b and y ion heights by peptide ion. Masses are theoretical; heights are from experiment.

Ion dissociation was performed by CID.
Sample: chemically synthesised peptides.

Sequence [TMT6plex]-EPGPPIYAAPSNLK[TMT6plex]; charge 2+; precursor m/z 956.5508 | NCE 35
359.213 320 b1
376.276 110 y1
456.266 30 b2
489.360 70 y2
513.287 110 b3
603.403 40 y3
610.340 50 b4
651.885 50 y10++
690.435 40 y4
700.411 599 y11++
707.393 20 b5
728.922 20 y12++
777.448 959 y13++
787.488 999 y5
820.477 140 b6
858.525 440 y6
929.562 340 y7
983.540 90 b7
1054.577 200 b8
1092.625 370 y8
1125.614 330 b9
1205.709 50 y9
1302.762 140 y10
1309.699 30 b11
1399.815 210 y11
1423.742 40 b12
1456.836 40 y12
1536.826 80 b13
1553.889 789 y13

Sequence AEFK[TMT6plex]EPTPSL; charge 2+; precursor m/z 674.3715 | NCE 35
219.134 30 y2
316.187 639 y3
417.234 50 y4
466.258 30 b6++
500.797 30 y7++
514.287 260 y5
516.782 80 b7++
565.308 100 b8++
574.332 210 y8++
608.824 480 b9++
638.853 40 y9++
643.330 460 y6
705.413 120 b4
834.456 519 b5
931.509 30 b6
1000.588 40 y7
1032.556 999 b7
1147.656 10 y8

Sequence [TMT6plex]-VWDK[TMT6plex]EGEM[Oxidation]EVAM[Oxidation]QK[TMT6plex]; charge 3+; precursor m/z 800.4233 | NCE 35
558.826 500 b5++
587.337 250 b6++
630.345 999 b3
651.370 749 y3
722.407 500 y4
789.897 250 b9++
821.475 250 y5
839.432 500 b10++
874.950 749 b11++
885.463 999 y11++
948.468 250 b12++
1036.016 250 y13++

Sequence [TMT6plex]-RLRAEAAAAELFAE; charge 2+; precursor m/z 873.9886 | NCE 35
366.166 10 y3
386.271 70 b1
479.250 10 y4
499.355 160 b2
534.827 100 b8++
570.346 230 b9++
608.293 20 y5
634.867 999 b10++
655.456 90 b3
679.330 20 y6
681.357 20 y13++
691.409 719 b11++
726.494 180 b4
764.943 719 b12++
800.462 629 b13++
821.404 50 y8
855.536 270 b5
892.441 20 y9
926.573 30 b6
997.610 40 b7
1021.484 10 y10
1068.648 30 b8
1139.685 30 b9
1248.622 40 y12
1268.727 30 b10
1361.706 120 y13
1381.811 20 b11

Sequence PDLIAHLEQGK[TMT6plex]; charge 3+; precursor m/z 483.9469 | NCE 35
213.087 240 b2
281.182 40 y3++
324.179 120 b6++
326.171 140 b3
345.703 20 y4++
376.276 200 y1
380.721 110 b7++
402.245 90 y5++
433.297 440 y2
439.255 90 b4
445.243 380 b8++
470.774 320 y6++
506.293 430 y7++
509.272 210 b9++
510.292 60 b5
537.783 40 b10++
561.356 330 y3
562.835 579 y8++
619.377 999 y9++
647.351 240 b6
676.890 709 y10++
690.398 140 y4
760.435 40 b7
803.482 70 y5
889.478 50 b8

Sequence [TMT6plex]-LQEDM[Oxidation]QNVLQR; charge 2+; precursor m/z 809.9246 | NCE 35
303.178 30 y2
315.190 20 y5++
343.254 110 b1
416.262 70 y3
471.313 110 b2
515.330 50 y4
600.355 270 b3
629.373 60 y5
638.801 20 y10++
715.382 999 b4
757.432 80 y6
862.418 20 b5
904.467 549 y7
990.476 40 b6
1019.494 140 y8
1104.519 50 b7
1148.536 60 y9
1203.588 100 b8
1276.595 160 y10
1316.672 70 b9
1444.730 110 b10

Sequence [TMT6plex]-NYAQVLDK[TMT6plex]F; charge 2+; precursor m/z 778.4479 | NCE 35
344.213 150 b1
376.231 20 y4++
507.276 180 b2
523.344 999 y2
525.313 20 y7++
578.314 210 b3
638.371 150 y3
695.908 470 b8++
706.372 320 b4
751.455 260 y4
805.441 250 b5
850.524 190 y5
918.525 160 b6
978.582 130 y6
1033.552 979 b7
1049.619 230 y7
1212.683 130 y8

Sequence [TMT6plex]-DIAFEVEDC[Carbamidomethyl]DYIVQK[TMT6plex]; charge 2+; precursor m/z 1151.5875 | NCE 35
345.197 190 b1
376.276 170 y1
458.281 250 b2
504.334 260 y2
529.318 370 b3
603.403 390 y3
676.387 400 b4
716.487 160 y4
805.429 999 b5
879.550 919 y5
904.498 619 b6
922.951 10 y13++
979.493 30 y14++
994.577 170 y6
1033.540 519 b7
1154.608 50 y7
1269.635 519 y8
1308.598 80 b9
1398.677 699 y9
1423.625 759 b10
1497.746 549 y10
1586.688 280 b11
1626.788 290 y11
1699.772 340 b12
1773.857 330 y12
1798.841 310 b13
1844.894 270 y13
1926.899 160 b14
1957.978 220 y14

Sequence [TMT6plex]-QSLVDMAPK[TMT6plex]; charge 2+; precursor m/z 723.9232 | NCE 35
358.229 150 b1
376.276 120 y1
445.261 110 b2
473.328 929 y2
544.366 150 y3
558.345 240 b3
657.413 260 b4
675.406 809 y4
772.440 999 b5
790.433 260 y5
889.501 240 y6
903.481 310 b6
974.518 609 b7
1002.586 80 y7
1071.571 30 b8
1089.618 240 y8

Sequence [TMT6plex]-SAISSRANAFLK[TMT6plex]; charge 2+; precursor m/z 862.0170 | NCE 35
317.202 180 b1
376.276 969 y1
388.239 320 b2
416.248 10 b6++
489.360 559 y2
501.323 360 b3
508.788 70 b8++
524.827 30 y7++
544.307 80 b9++
568.343 110 y8++
588.355 210 b4
611.859 80 y9++
617.841 230 b10++
636.428 480 y3
668.401 40 y10++
674.383 440 b11++
675.387 90 b5
703.919 220 y11++
707.465 380 y4
821.508 390 y5
831.489 430 b6
892.545 539 y6
902.526 110 b7
1016.569 260 b8
1048.646 110 y7
1087.606 280 b9
1135.678 160 y8
1222.711 370 y9
1234.674 410 b10
1335.795 200 y10
1347.758 999 b11
1406.832 190 y11

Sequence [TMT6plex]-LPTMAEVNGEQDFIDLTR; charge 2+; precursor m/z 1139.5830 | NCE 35
343.254 266 b1
389.251 266 y3
504.278 89 y4
541.355 89 b3
617.362 44 y5
654.315 22 y11++
672.395 155 b4
743.432 200 b5
764.430 843 y6
872.475 422 b6
879.457 111 y7
968.459 155 y17++
971.543 266 b7
1007.516 200 y8
1085.586 222 b8
1193.580 333 y10
1271.650 200 b10
1307.623 400 y11
1399.709 67 b11
1406.691 355 y12
1514.736 466 b12
1535.734 200 y13
1606.771 222 y14
1661.804 44 b13
1737.811 89 y15
1774.888 67 b14
1838.859 44 y16
1889.915 222 b15
1935.912 999 y17

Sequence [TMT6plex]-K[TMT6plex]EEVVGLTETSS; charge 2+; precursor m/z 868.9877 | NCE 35
423.172 100 y4
524.220 20 y5
550.839 430 b6++
587.428 60 b1
607.381 569 b7++
637.304 30 y6
657.905 500 b8++
694.325 40 y7
716.471 80 b2
722.427 999 b9++
772.950 619 b10++
793.394 120 y8
816.466 420 b11++
845.513 230 b3
892.462 10 y9
944.582 260 b4
1021.505 10 y10
1043.650 360 b5
1100.672 120 b6
1213.756 230 b7
1314.803 60 b8
1443.846 30 b9

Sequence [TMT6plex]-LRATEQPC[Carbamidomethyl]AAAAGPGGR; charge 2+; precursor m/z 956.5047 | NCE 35
343.254 67 b1
386.215 80 y4
443.236 120 y5
444.211 27 y10++
492.738 27 y11++
499.355 107 b2
514.273 133 y6
570.393 40 b3
585.310 67 y7
593.316 40 b8++
621.288 13 y13++
628.835 67 b9++
656.347 133 y8
664.353 120 b10++
671.440 80 b4
699.872 186 b11++
727.385 93 y9
735.390 120 b12++
763.901 107 b13++
785.381 80 y16++
800.483 999 b5
812.427 40 b14++
840.938 67 b15++
869.449 346 b16++
887.415 80 y10
928.541 679 b6
984.468 453 y11
1025.594 27 b7
1112.527 759 y12
1185.625 40 b8
1241.569 93 y13
1256.662 146 b9
1327.699 186 b10
1342.617 160 y14
1398.736 226 b11
1413.654 413 y15
1469.773 346 b12
1526.795 213 b13
1623.847 13 b14
1680.869 27 b15
1737.890 173 b16

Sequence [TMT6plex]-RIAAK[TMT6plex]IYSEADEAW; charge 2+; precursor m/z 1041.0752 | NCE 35
637.921 60 b7++
641.430 40 b4
681.437 60 b8++
745.958 200 b9++
781.477 100 b10++
838.990 999 b11++
903.512 280 b12++
939.030 759 b13++
970.379 20 y8
998.688 20 b5
1083.463 20 y9
1111.772 40 b6
1274.835 40 b7
1440.721 20 y10